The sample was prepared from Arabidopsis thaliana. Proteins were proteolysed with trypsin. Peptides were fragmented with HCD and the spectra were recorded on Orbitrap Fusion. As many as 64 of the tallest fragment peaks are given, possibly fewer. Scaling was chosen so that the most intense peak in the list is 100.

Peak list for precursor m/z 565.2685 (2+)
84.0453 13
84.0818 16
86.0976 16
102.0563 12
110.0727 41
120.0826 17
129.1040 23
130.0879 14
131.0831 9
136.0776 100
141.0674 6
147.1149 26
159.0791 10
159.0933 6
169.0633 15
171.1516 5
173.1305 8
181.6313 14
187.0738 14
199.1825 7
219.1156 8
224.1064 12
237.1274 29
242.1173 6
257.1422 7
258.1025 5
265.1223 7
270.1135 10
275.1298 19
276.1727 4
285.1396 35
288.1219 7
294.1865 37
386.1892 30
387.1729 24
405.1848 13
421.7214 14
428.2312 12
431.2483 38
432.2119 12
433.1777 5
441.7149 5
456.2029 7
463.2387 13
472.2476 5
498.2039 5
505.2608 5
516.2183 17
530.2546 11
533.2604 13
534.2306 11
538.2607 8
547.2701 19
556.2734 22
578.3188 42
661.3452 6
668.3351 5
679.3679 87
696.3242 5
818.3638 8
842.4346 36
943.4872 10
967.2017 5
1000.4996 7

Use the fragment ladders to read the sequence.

The precursor's neutral mass is 1128.522 Da, given m/z 565.2685 and charge 2+.

Series: y; read from: C-terminus; start: water plus a proton (19.018):
y1 147.1149: +128.0971 = K
y2 294.1865: +147.0716 = F
y3 431.2483: +137.0618 = H
y4 578.3188: +147.0705 = F
y5 679.3679: +101.0491 = T
y6 842.4346: +163.0667 = Y
y7 943.4872: +101.0526 = T
y8 1000.4996: +57.0124 = G
Whole peptide (MH+) minus the last y ion: 129.03 = E

Stepping through the b ions from the N-terminus, beginning from a proton (1.007):
b 187.0738: +186.0665 = perhaps W, or A + D, or E + G (order unknown)
b 288.1219: +101.0481 = T

The peptide in the match is EGTYTFHFK, at 1128.524 Da by calculation.

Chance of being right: 99%
Fragment matches: 84.0453: Imm-E-H2O; 84.0818: Imm-K-NH3; 102.0563: a1; 110.0727: Imm-H; 120.0826: Imm-F; 129.1040: y1-H2O; 130.0879: y1-NH3; 136.0776: Imm-Y; 147.1149: y1; 159.0791: a2; 169.0633: b2-H2O; 187.0738: b2; 237.1274: int. TY-CO; 257.1422: int. FH-CO; 265.1223: int. TY; 270.1135: b3-H2O; 285.1396: int. FH; 288.1219: b3; 294.1865: y2; 386.1892: int. TFH; 421.7214: y6^2+; 431.2483: y3; 432.2119: int. FHF; 433.1777: b4-H2O; 463.2387: y7-H2O^2+; 472.2476: y7^2+; 533.2604: int. TFHF; 534.2306: b5-H2O; 556.2734: precursor-H2O^2+; 578.3188: y4; 679.3679: y5; 818.3638: b7-H2O; 842.4346: y6; 943.4872: y7; 1000.4996: y8